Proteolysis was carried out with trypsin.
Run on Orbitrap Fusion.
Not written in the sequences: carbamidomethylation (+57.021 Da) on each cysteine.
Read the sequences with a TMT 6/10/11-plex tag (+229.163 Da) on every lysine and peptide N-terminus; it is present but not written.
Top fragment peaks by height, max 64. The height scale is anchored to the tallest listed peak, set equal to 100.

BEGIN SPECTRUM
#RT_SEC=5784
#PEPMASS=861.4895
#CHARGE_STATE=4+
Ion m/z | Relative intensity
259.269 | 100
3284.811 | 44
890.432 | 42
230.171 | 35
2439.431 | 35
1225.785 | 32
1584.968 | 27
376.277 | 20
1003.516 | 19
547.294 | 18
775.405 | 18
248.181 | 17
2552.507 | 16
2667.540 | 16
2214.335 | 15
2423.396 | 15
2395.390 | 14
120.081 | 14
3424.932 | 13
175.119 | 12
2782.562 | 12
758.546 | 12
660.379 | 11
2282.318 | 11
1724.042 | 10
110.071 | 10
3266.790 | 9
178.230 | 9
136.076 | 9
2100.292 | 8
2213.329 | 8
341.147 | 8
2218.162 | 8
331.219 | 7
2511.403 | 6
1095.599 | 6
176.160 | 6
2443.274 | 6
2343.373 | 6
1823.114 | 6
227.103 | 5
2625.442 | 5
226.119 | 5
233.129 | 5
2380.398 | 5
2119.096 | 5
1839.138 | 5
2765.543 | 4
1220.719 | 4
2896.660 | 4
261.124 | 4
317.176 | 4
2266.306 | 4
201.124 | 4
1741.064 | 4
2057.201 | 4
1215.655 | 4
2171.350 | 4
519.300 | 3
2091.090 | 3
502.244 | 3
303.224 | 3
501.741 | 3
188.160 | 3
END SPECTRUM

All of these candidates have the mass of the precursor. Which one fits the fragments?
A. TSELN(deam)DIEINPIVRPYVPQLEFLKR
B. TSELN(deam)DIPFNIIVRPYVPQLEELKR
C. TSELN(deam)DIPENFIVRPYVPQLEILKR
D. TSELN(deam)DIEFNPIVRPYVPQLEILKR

Answer: C
b and y ion matches: 9 for A, 10 for B, 19 for C and 16 for D.

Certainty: very high
Peak assignments: 120.08 imm(F), 136.08 imm(Y), 175.12 y1, 226.12 PQ internal, 227.10 PE internal, 230.17 cleaved tag, 233.13 PY-CO internal, 261.12 PY internal, 303.22 a1, 331.22 b1, 341.15 PEN internal, 519.30 a3, 547.29 b3, 660.38 b4, 758.55 y4, 775.41 b5, 890.43 b6, 1003.52 b7, 1220.72 y18++, 1225.79 y8, 1584.97 y11, 1724.04 y12-NH3, 1741.06 y12, 1823.11 y13-NH3, 2091.09 a16, 2100.29 y15, 2119.10 b16, 2214.34 y16, 2218.16 b17, 2343.37 y17, 2423.40 y18-NH3, 2443.27 b19, 2765.54 y21-H2O, 2896.66 y22